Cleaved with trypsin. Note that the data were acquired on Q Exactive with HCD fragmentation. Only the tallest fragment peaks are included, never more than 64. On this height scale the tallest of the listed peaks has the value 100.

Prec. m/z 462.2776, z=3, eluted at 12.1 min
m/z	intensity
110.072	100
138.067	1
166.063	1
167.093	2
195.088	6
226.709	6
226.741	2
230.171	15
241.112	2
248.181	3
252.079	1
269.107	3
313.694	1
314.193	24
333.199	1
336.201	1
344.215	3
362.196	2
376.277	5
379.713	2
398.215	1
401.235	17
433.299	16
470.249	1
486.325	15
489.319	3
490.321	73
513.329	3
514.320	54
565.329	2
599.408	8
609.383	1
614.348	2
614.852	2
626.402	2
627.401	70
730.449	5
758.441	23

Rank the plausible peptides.
* [+229.1629]-NGLLMHGGK[+229.1629]	0.90

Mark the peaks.
Imm-H	110.072
int. HG-CO	167.093
int. HG	195.088
tag ion	230.171
int. MH-CO	241.112
int. MH	269.107
y4++	314.193
b1	344.215
y1	376.277
y5++	379.713
b2	401.235
y2	433.299
a3	486.325
y3	490.321
b3	514.320
a4	599.408
b4	627.401
a5	730.449
b5	758.441

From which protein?
N-(sulfonatooxy)alkenimidothioic acid sulfate-lyase (epithionitrile-forming) (ESP, Q8RY71), residues 315 to 323 (shared; other genes: 1).

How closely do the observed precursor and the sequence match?
We calculate m/z 462.2760, so the error is +3.4 ppm.

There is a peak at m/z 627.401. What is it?
The peak at m/z 627.401 is the ion b4, which here means the first 4 residues (NGLL), charge 1+.

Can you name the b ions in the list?
b1, b2, b3, b4 and b5.